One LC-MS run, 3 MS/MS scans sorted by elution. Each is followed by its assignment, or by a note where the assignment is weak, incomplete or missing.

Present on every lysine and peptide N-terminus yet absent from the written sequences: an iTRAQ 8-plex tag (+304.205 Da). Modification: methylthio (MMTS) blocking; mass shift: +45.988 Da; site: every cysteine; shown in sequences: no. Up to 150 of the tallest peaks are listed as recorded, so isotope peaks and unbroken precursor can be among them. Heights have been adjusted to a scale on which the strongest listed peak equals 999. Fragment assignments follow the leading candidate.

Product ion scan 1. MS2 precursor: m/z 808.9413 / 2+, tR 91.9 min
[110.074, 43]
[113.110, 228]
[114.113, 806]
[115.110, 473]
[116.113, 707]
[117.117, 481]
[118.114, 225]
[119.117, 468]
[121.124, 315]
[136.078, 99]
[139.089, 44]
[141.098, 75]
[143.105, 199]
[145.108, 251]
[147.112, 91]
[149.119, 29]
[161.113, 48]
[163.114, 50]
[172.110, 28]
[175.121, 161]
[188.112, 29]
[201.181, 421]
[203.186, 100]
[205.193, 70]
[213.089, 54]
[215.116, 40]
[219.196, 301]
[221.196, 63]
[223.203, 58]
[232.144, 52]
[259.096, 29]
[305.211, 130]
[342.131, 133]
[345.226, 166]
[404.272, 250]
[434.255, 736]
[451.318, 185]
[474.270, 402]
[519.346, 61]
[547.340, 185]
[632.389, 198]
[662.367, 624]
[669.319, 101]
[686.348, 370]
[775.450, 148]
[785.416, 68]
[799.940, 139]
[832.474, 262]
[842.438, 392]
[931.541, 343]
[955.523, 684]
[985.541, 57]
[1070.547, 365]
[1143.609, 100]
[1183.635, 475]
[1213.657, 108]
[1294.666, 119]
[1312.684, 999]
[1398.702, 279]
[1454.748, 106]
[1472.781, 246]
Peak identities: 113.11 is reporter ion, 114.11 is reporter ion, 115.11 is reporter ion, 116.11 is reporter ion, 117.12 is reporter ion, 118.11 is reporter ion, 119.12 is reporter ion, 175.12 is y1, 213.09 is int. PD, 215.12 is y2-NH3, 232.14 is y2, 305.21 is tag ion, 434.26 is b1, 474.27 is y4, 519.35 is a2, 547.34 is b2, 662.37 is b3, 669.32 is y6-NH3, 686.35 is y6, 775.45 is b4, 785.42 is y7, 799.94 is precursor-H2O(2+), 832.47 is b5, 842.44 is y8, 931.54 is b6, 955.52 is y9, 1070.55 is y10, 1183.64 is y11
Best candidate: EIDIGVPDE[Methyl]VGR
Match confidence: 65%
Alternative assignments: something unlisted, probability 35%

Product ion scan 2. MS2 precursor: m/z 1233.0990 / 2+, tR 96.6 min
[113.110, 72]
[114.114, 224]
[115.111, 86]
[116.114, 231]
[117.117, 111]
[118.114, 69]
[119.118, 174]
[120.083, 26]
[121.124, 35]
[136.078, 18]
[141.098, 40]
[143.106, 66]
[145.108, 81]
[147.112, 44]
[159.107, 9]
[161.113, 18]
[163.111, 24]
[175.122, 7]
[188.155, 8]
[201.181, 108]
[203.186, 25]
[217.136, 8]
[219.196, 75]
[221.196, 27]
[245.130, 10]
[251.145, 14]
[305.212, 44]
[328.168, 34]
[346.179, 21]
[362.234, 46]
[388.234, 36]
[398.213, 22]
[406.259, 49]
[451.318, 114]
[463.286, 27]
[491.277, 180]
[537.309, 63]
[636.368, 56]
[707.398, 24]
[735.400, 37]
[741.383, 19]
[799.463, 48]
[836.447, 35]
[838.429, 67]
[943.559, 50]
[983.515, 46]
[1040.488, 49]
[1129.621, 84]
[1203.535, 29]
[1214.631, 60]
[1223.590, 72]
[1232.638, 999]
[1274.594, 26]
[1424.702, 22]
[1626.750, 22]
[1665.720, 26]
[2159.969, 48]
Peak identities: 113.11 is reporter ion, 114.11 is reporter ion, 115.11 is reporter ion, 116.11 is reporter ion, 117.12 is reporter ion, 118.11 is reporter ion, 119.12 is reporter ion, 136.08 is Imm-Y, 305.21 is tag ion, 406.26 is b1, 451.32 is y1, 537.31 is b2, 636.37 is b3, 799.46 is y4, 838.43 is b5, 1040.49 is b7, 1203.54 is b8, 1223.59 is precursor-H2O(2+), 1274.59 is b9, 1424.70 is y9, 1626.75 is y11, 1665.72 is b12
Best candidate: TMVSDSDYAEFDNFSK isolated at M+1
Match confidence: 99%
Alternative assignments: nothing close
Calculated monoisotopic mass: 2463.1725 Da; Share of listed intensity explained: 41%; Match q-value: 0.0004; Order not shown by the fragments: S4-D5, S6-D7, E10-D12, N13-S15

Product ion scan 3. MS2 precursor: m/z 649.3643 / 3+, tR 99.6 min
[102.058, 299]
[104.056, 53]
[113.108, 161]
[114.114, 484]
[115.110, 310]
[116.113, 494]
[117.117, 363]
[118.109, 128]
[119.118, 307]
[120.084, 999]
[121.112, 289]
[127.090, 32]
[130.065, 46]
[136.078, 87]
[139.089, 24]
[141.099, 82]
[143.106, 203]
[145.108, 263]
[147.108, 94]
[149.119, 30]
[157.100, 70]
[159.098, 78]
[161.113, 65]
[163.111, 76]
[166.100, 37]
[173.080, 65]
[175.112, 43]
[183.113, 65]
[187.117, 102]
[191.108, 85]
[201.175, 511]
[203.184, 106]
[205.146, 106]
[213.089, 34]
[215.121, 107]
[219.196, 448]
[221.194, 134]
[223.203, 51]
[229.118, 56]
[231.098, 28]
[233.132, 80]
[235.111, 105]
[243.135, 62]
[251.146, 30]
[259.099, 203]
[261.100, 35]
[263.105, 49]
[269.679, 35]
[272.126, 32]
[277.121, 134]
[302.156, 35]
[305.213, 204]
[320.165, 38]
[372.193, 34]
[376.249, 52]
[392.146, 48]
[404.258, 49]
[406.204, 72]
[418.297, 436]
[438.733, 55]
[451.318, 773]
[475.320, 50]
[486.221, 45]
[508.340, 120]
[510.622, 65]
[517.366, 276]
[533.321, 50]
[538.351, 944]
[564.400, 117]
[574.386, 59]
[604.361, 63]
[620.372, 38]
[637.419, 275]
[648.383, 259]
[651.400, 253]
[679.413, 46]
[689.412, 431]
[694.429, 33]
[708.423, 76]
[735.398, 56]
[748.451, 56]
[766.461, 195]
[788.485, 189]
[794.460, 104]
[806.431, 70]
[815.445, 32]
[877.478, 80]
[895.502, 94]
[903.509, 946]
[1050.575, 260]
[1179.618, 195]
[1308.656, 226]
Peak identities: 113.11 is reporter ion, 114.11 is reporter ion, 115.11 is reporter ion, 116.11 is reporter ion, 117.12 is reporter ion, 118.11 is reporter ion, 119.12 is reporter ion, 121.11 is reporter ion, 229.12 is int. EV, 263.11 is int. DF, 269.68 is y2(2+), 272.13 is int. VGD, 277.12 is int. FE, 305.21 is tag ion, 392.15 is int. DFE, 418.30 is b1, 451.32 is y1, 517.37 is b2, 538.35 is y2, 574.39 is b3, 637.42 is y3, 689.41 is b4, 748.45 is y4-H2O, 766.46 is y4, 788.49 is b5, 895.50 is y5, 903.51 is b6, 1050.58 is b7, 1179.62 is b8, 1308.66 is b9
Best candidate: LVGDVDFEEVSK isolated at M+1
Match confidence: 99%
Alternative assignments: nothing close
Calculated monoisotopic mass: 1944.0665 Da; Share of listed intensity explained: 55%; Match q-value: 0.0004; Order not shown by the fragments: none

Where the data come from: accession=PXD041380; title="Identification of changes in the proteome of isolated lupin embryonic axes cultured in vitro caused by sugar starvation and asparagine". Species in the dataset: Lupinus albus and Lupinus mutabilis. Experimental condition: material: embryonic axes; time: 96 h in vitro culture; medium: Heller medium. The proteins underwent trypsin digestion. For these measurements the instrument was Q Exactive.